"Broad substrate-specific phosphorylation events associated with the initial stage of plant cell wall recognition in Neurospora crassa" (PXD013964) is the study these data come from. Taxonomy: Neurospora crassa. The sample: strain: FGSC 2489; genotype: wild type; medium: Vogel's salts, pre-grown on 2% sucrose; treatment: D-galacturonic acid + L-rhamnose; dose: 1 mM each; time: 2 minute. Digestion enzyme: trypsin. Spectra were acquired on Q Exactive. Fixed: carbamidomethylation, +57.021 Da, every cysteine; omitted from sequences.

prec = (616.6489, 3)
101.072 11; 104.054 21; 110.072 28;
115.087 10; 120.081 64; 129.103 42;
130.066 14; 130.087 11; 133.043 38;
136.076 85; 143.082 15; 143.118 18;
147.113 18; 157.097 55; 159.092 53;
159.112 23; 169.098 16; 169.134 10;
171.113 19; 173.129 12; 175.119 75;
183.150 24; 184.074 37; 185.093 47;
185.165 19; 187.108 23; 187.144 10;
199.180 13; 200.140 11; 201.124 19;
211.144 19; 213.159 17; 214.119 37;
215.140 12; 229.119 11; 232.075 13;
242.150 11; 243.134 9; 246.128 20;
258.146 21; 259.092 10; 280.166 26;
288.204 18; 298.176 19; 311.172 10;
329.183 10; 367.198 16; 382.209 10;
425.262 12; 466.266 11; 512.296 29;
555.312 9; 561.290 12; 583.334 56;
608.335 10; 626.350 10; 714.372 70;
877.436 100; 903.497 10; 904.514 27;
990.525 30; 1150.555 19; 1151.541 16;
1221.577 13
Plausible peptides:
1. SPLSVAAACIYMASHIR via the M+1 peak, 90%
PTMs: only the fixed ones | Intensity explained: 69% | Neutral mass: 1846.925 Da (M+1 peak) | Order taken from the database: S1-P2, S4-A6
Labelled peaks:
104.054	M immonium
110.072	H immonium
115.087	int. AA-28
133.043	C(cam) immonium
136.076	Y immonium
143.082	int. AA
143.118	int. VA-28
157.097	a2
159.112	int. SV-28
169.098	int. SV-18
171.113	int. VA
173.129	int. LS-28
175.119	y1
183.150	int. PL-28
185.093	b2
187.108	int. SV
201.124	int. LS
211.144	int. PL
214.119	int. AAA
232.075	int. AC
242.150	int. VAA
258.146	int. SVA
280.166	b3-18
288.204	y2
298.176	b3
329.183	int. SVAA
367.198	b4-18
425.262	y3
466.266	b5-18
512.296	y4
555.312	b6
583.334	y5
608.335	b7-18
626.350	b7
714.372	y6
877.436	y7
990.525	y8
1150.555	y9
1221.577	y10